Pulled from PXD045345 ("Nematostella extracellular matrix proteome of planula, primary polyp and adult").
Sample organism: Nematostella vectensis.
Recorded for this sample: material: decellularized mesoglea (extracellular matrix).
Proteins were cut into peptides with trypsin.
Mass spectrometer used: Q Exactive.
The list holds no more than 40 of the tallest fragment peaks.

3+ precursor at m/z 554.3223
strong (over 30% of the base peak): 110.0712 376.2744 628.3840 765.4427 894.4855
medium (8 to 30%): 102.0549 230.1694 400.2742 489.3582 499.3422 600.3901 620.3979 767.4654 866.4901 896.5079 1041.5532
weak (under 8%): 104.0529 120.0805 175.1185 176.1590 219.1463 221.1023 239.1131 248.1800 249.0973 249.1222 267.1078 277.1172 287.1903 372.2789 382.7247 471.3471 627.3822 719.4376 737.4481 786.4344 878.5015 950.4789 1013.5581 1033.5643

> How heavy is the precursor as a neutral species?
With 1.00728 as the proton mass, (m/z − 1.00728) × 3 = 1659.945 Da.

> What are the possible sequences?
[TMT6plex]-GIVEHEFMIK[TMT6plex]
Certainty: near certain
Could also be: none in contention

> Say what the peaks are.
376.2744 is y1; 489.3582 is y2; 620.3979 is y3; 767.4654 is y4; 896.5079 is y5; 1033.5643 is y6; 287.1903 is b1; 400.2742 is b2; 499.3422 is b3; 628.3840 is b4; 765.4427 is b5; 894.4855 is b6; 1041.5532 is b7; 878.5015 is y5-H2O; 372.2789 is a2; 471.3471 is a3; 600.3901 is a4; 737.4481 is a5; 866.4901 is a6; 1013.5581 is a7; 239.1131 is int(EH-CO); 249.0973 is int(EH-H2O); 249.1222 is int(EF-CO); 267.1078 is int(EH); 277.1172 is int(EF); 102.0549 is immonium E; 104.0529 is immonium M; 110.0712 is immonium H; 120.0805 is immonium F; 230.1694 is intact tag

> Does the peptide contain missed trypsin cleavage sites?
No, none.

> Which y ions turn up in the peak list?
y1, y2, y3, y4, y5 and y6.